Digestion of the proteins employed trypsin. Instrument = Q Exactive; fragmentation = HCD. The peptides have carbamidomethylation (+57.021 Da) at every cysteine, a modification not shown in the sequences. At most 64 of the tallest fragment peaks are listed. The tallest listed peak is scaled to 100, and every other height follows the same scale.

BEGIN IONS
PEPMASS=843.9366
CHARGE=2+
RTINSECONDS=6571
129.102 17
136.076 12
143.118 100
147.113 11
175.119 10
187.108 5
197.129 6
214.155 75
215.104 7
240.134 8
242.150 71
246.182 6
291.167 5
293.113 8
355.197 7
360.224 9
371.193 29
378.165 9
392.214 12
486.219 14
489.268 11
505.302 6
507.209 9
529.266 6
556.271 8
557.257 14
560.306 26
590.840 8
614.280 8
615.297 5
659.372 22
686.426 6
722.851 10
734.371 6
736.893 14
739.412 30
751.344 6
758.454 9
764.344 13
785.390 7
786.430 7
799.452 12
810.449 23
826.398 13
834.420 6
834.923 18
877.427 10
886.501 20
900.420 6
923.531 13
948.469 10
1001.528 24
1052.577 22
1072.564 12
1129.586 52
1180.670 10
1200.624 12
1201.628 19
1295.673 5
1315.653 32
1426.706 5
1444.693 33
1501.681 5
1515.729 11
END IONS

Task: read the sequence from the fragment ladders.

The precursor ion (m/z 843.9366, charge 2+) has a neutral mass of 1685.859 Da.

The y-ion series, read from the C-terminus, with a start of 19.018 (water plus a proton):
y1 147.113: +128.095 = K
y3 291.167: +144.054 = possibly G + S
y4 392.214: +101.047 = T
y5 505.302: +113.088 = L/I
y7 739.412: +234.110 = possibly A + Y, or F + S, or H + P
y8 810.449: +71.037 = A
y9 923.531: +113.082 = L/I
y10 1052.577: +129.046 = E
y11 1180.670: +128.093 = K
Subtract the last y ion from the whole peptide (MH+): 506.20 = a stretch of undetermined residues

Series: b; read from: N-terminus; start: a proton (1.007):
b2 215.104: +214.097 = possibly D + V
b3 378.165: +163.061 = Y
b4 507.209: +129.044 = E
b6 764.344: +257.135 = possibly A + W, or E + K, or R + T
b7 877.427: +113.083 = L/I
b8 948.469: +71.042 = A
b(n) 1295.673: +347.204 = a stretch of undetermined residues

These steps get as far as {214.097}YEKELA{234.110}LT{144.054}K, leaving the gaps open. L stands for leucine or isoleucine, which have the same mass.

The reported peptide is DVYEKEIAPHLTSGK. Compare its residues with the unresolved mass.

- DV: calculated 214.095, observed 214.097
- PH: calculated 234.112, observed 234.110
- SG: calculated 144.053, observed 144.054
Peptide mass: 1685.862 Da (calculated).

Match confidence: near certain
Interpreted peaks:
147.113: y1+
291.167: y3+
392.214: y4+
505.302: y5+
739.412: y7+
810.449: y8+
923.531: y9+
1052.577: y10+
1180.670: y11+
590.840: y11++
736.893: y13++
786.430: y14++
215.104: b2+
378.165: b3+
507.209: b4+
764.344: b6+
877.427: b7+
948.469: b8+
1295.673: b11+
129.102: y1-H2O+
187.108: a2+
136.076: Y immonium